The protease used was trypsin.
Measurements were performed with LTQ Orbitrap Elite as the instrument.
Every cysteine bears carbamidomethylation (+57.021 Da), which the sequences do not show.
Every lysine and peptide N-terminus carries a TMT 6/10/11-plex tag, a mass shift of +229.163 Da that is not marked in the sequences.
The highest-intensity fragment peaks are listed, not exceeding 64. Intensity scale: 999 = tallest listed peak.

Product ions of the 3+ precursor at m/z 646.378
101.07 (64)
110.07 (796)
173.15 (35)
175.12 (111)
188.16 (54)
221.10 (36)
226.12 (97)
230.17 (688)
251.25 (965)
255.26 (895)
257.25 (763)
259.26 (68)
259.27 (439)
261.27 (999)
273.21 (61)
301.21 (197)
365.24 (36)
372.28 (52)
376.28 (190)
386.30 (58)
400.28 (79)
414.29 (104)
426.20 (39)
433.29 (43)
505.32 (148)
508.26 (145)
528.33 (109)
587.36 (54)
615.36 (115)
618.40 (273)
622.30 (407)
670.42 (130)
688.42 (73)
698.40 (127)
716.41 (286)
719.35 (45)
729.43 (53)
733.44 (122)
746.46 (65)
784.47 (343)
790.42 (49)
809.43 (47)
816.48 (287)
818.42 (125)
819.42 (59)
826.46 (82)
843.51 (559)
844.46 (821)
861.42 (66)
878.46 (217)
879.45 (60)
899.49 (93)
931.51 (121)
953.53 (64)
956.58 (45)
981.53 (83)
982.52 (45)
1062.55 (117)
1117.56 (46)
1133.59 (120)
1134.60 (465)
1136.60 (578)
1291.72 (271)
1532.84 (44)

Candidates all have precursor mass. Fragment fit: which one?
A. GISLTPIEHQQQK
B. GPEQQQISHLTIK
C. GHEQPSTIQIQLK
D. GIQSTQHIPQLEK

The answer is D.

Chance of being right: 99%
Peak labels:
y1	376.28
y2	505.32
y3	618.40
y4	746.46
y5	843.51
b2	400.28
b3	528.33
b4	615.36
b5	716.41
b7	981.53
y4-17	729.43
b5-18	698.40
b6-18	826.46
a2	372.28
a5	688.42
a7	953.53
imm. Q	101.07
imm. H	110.07
intact tag	230.17